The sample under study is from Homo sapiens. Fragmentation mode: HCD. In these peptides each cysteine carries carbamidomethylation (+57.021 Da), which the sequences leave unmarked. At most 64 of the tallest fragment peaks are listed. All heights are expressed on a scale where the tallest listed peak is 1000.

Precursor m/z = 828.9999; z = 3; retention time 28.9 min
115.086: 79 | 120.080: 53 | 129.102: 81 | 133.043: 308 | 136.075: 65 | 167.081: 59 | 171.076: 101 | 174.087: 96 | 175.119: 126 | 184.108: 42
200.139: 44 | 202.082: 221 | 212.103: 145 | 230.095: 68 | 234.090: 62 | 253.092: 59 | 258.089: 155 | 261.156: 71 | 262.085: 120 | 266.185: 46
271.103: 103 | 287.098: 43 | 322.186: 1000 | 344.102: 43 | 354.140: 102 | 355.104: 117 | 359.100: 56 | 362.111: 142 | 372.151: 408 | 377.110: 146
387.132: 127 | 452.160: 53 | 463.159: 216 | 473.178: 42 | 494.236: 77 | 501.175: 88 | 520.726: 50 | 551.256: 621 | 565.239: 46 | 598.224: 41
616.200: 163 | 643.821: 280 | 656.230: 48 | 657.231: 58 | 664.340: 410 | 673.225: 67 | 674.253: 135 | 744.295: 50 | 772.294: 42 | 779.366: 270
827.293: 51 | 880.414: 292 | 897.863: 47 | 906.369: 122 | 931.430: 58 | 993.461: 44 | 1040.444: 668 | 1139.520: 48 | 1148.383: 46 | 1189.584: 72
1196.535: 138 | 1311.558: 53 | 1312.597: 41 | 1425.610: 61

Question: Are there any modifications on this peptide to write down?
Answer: No.

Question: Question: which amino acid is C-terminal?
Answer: The residue is arginine (R).

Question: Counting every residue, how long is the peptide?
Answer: Its length is 22 residues.

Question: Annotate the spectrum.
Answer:
m/z 175.119: y1+
m/z 322.186: y2+
m/z 494.236: y4+
m/z 551.256: y5+
m/z 664.340: y6+
m/z 779.366: y7+
m/z 880.414: y8+
m/z 1040.444: y9+
m/z 520.726: y9++
m/z 1139.520: y10+
m/z 1196.535: y11+
m/z 1311.558: y12+
m/z 1425.610: y13+
m/z 906.369: y16++
m/z 202.082: b2+
m/z 362.111: b3+
m/z 463.159: b4+
m/z 674.253: b6+
m/z 344.102: b3-H2O+
m/z 657.231: b6-NH3+
m/z 174.087: a2+
m/z 184.108: internal PN-CO
m/z 212.103: internal PN
m/z 230.095: internal PC-CO
m/z 234.090: internal CT-CO
m/z 258.089: internal PC
m/z 262.085: internal CT
m/z 287.098: internal NDG
m/z 359.100: internal CTD-H2O
m/z 377.110: internal CTD
m/z 387.132: internal PCE
m/z 473.178: internal CTPN
m/z 501.175: internal NPCE
m/z 598.224: internal PNPCE
m/z 616.200: internal PCEND
m/z 673.225: internal PCENDG
m/z 120.080: F immonium
m/z 133.043: C(cam) immonium

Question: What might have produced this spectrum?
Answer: NSCTPNPCENDGVCTDIGGDFR (confidence 99%)

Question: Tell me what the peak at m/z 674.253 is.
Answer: Identity of m/z 674.253: b6+ - the first 6 residues (NSCTPN), charge 1+.